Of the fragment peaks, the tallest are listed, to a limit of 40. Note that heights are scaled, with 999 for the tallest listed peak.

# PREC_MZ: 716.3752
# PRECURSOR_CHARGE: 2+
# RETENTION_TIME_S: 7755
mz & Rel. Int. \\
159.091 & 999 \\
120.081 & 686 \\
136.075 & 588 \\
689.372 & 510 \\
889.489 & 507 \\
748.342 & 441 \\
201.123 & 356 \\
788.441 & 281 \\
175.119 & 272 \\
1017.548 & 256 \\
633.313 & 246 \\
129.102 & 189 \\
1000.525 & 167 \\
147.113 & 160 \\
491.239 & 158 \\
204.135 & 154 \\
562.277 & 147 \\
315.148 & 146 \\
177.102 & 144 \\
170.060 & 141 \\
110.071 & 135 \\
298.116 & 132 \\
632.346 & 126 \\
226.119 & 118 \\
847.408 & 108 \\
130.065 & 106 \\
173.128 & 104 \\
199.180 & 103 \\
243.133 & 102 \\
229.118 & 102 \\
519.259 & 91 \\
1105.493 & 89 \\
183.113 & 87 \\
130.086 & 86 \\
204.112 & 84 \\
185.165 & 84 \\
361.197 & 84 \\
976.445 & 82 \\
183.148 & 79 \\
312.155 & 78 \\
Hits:
* DIWQTVGSALWR (0.99)
Modifications: none
Chemical formula: C66H98N18O18
Calculated monoisotopic mass: 1430.7306 Da
Mass error: +3.6 ppm
Intensity explained: 43%
Cleavages seen: 8 of 11
From protein: MKIAA0225 protein (Nup205, Q6ZQG1)
Position in protein: 78-89
Organism: Mus musculus
Precursor neutral mass: 1430.736 Da
Peaks accounted for: imm(W) at 159.091, y6 at 689.372, y8 at 889.489, a2 at 201.123, y7 at 788.441, y1 at 175.119, y9 at 1017.548, y9-NH3 at 1000.525, y5 at 632.346, b2 at 229.118, y2 at 361.197

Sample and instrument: Sample origin: Mus musculus. Cleaved with trypsin. The fragmentation method was HCD, and the measurements were made on Orbitrap Exploris 480.